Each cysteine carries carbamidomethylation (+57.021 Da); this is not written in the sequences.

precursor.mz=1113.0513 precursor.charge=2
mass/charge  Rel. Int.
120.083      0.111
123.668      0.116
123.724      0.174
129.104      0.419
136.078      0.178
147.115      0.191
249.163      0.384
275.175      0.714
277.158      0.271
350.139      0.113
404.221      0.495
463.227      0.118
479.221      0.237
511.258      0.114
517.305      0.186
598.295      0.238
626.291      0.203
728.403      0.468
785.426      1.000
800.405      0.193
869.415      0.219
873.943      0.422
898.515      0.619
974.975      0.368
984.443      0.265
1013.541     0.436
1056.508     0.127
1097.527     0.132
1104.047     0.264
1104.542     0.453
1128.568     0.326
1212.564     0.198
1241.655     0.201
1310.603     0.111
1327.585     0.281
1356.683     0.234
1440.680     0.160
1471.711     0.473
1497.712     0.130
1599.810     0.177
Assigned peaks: imm. F = 120.08; y1-H2O = 129.10; imm. Y = 136.08; y1 = 147.12; a2 = 249.16; y3 = 275.18; b2 = 277.16; internal SDF = 350.14; y4 = 404.22; b4 = 479.22; internal PNLEG = 511.26; y5 = 517.31; a5 = 598.30; b5 = 626.29; y7 = 728.40; y8 = 785.43; y15++ = 800.41; b7 = 869.42; y16++ = 873.94; y9 = 898.52; y18++ = 974.98; b8 = 984.44; y10 = 1013.54; y19++ = 1056.51; b9 = 1097.53; precursor-H2O++ = 1104.05; precursor-NH3++ = 1104.54; y11 = 1128.57; b10 = 1212.56; y12 = 1241.66; b11 = 1327.59; y13 = 1356.68; b12 = 1440.68; y14 = 1471.71; y15 = 1599.81
Best hit: LYSDFKDDLDDLGPNLEGAK (confident)
Modified residues: none; Monoisotopic mass: 2224.0536 Da; Precursor error: +15.5 ppm; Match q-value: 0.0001; From protein: Glycine/betaine ABC transporter (opuAC, A0A1D2K3G7); Residues: 257-276; Organism: Brochothrix thermosphacta

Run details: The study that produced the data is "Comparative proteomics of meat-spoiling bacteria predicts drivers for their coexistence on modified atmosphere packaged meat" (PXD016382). Experimental condition: material: bacterial cells; medium: meat simulation medium; time: exponential growth phase. Cleaved with trypsin. Mass spectrometer Q Exactive HF-X, fragmentation HCD.